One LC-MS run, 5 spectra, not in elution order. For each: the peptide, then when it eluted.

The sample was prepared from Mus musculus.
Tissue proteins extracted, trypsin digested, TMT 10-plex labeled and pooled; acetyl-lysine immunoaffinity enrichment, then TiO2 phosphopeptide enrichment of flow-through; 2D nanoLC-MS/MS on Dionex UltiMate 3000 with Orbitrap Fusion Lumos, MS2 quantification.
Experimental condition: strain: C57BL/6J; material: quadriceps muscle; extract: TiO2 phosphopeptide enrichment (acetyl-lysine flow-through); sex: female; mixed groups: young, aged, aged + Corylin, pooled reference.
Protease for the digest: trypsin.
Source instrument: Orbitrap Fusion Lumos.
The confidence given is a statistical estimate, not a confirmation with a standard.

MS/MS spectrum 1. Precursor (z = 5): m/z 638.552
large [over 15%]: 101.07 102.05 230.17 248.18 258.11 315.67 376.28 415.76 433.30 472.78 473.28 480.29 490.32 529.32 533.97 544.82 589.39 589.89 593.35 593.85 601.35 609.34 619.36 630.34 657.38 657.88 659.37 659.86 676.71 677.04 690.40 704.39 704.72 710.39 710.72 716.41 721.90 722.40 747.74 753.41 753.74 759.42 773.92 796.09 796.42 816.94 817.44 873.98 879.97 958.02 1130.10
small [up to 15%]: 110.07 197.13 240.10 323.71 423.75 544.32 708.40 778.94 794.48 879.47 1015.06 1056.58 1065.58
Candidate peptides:
- (tmt)-ENK(tmt)NLQQEISDLTEQ(deam)IAEGGK(tmt)R (95%)
Ion assignments: 101.07 is imm(Q), 102.05 is imm(E), 230.17 is whole tag, 240.10 is int. AEG-H2O, 258.11 is int. AEG, 323.71 is y4++, 415.76 is b3++, 423.75 is y6++, 472.78 is b4++, 480.29 is y7++, 529.32 is b5++, 544.82 is y8++, 593.35 is b6++, 601.35 is int. EGGK(tmt), 609.34 is y9++, 657.38 is b7++, 659.86 is y10++, 716.41 is y11++, 721.90 is b8++, 773.92 is y12++, 817.44 is y13++, 873.98 is y14++, 879.47 is b11++
tR = 76.7 min

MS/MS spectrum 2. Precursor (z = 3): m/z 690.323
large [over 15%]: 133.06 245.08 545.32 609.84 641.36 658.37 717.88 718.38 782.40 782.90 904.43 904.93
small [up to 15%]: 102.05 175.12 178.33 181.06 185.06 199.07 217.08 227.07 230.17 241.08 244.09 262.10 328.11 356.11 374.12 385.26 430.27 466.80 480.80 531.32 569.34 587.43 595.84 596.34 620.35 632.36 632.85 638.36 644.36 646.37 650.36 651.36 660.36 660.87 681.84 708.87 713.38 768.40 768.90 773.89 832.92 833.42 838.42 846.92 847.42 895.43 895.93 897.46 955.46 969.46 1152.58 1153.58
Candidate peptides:
- (tmt)-K(tmt)NTGTEETN(deam)EEDEN (99%)
Ion assignments: 102.05 is imm(E), 133.06 is y1, 230.17 is whole tag, 244.09 is y2-H2O, 245.08 is y2-NH3, 262.10 is y2, 356.11 is int. N(deam)EE-H2O, 374.12 is int. N(deam)EE, 430.27 is b4++, 480.80 is b5++, 545.32 is b6++, 587.43 is b1, 609.84 is b7++, 651.36 is b8-H2O++, 660.36 is b8++, 660.87 is b8++ M+1, 708.87 is b9-H2O++, 717.88 is b9++, 718.38 is b9++ M+1, 782.40 is b10++, 782.90 is b10++ M+1, 846.92 is b11++, 847.42 is b11++ M+1, 895.43 is b12-H2O++, 895.93 is b12-NH3++, 904.43 is b12++, 904.93 is b12++ M+1
tR = 17.9 min

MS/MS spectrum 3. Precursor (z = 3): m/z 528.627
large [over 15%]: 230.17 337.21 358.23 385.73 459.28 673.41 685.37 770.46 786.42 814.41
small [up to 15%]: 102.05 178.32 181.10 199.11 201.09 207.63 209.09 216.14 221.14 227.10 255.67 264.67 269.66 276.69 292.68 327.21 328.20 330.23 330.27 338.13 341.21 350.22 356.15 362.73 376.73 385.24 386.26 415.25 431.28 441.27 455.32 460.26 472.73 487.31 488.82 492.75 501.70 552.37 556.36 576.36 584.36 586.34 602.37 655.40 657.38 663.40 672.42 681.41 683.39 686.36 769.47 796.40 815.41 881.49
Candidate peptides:
- (tmt)-QTPEEPPK(tmt)EA (99%)
Ion assignments: 102.05 is imm(E), 181.10 is int. TP-H2O, 199.11 is int. TP, 201.09 is y2-H2O, 209.09 is int. PE-H2O, 227.10 is int. PE, 230.17 is whole tag, 328.20 is y4-H2O++, 330.23 is a1, 337.21 is y4++, 338.13 is int. PEE-H2O, 356.15 is int. PEE, 358.23 is b1, 376.73 is y5-H2O++, 385.73 is y5++, 431.28 is a2, 441.27 is b2-H2O, 455.32 is int. PK(tmt), 459.28 is b2, 487.31 is int. K(tmt)E, 552.37 is int. PPK(tmt), 576.36 is y3, 584.36 is int. PK(tmt)E, 655.40 is y4-H2O, 657.38 is a4, 673.41 is y4, 681.41 is int. EPPK(tmt), 683.39 is b8++, 685.37 is b4, 770.46 is y5, 786.42 is a5, 796.40 is b5-H2O, 814.41 is b5, 881.49 is y6-H2O
tR = 27.1 min

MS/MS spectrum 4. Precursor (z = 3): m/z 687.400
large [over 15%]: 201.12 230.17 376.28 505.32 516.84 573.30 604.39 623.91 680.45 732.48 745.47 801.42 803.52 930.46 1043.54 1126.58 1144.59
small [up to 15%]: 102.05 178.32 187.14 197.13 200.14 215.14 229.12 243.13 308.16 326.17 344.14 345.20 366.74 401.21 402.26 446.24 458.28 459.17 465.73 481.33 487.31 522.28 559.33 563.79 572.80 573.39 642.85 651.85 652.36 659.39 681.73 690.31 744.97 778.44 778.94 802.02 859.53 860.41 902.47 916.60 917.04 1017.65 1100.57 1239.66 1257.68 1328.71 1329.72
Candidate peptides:
- DIDDLELTLAK(tmt)VEK(tmt) (99%)
Ion assignments: 102.05 is imm(E), 201.12 is a2, 229.12 is b2, 230.17 is whole tag, 344.14 is b3, 376.28 is y1, 459.17 is b4, 481.33 is y4++, 487.31 is y2-H2O, 505.32 is y2, 516.84 is y5++, 573.39 is y6++, 604.39 is y3, 623.91 is y7++, 680.45 is y8++, 681.73 is precursor-NH3+++, 744.97 is y9++, 745.47 is y9++ M+1, 778.44 is b12++, 778.94 is b12++ M+1
tR = 72.3 min

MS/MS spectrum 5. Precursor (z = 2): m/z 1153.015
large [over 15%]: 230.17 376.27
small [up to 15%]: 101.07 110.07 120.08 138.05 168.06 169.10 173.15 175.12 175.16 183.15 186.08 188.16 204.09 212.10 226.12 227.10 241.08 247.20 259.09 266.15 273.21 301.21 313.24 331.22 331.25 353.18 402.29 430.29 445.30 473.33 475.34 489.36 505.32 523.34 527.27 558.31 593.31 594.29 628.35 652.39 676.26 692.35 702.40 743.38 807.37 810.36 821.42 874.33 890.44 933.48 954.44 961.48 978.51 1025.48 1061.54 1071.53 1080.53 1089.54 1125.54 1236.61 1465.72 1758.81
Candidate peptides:
- (tmt)-TVM(ox)DDFAQFLDTC(mmts)C(triox)K(tmt) (90%)
Ion assignments: 101.07 is imm(Q), 120.08 is imm(F), 230.17 is whole tag, 331.22 is b1, 376.27 is y1, 402.29 is a2, 430.29 is b2, 527.27 is y2, 628.35 is b4-CH4SO, 676.26 is y3, 692.35 is b4, 743.38 is b5-CH4SO, 807.37 is b5, 874.33 is y5-H2O, 890.44 is b6-CH4SO, 954.44 is b6, 961.48 is b7-CH4SO, 1025.48 is b7, 1089.54 is b8-CH4SO, 1236.61 is b9-CH4SO
tR = 80.1 min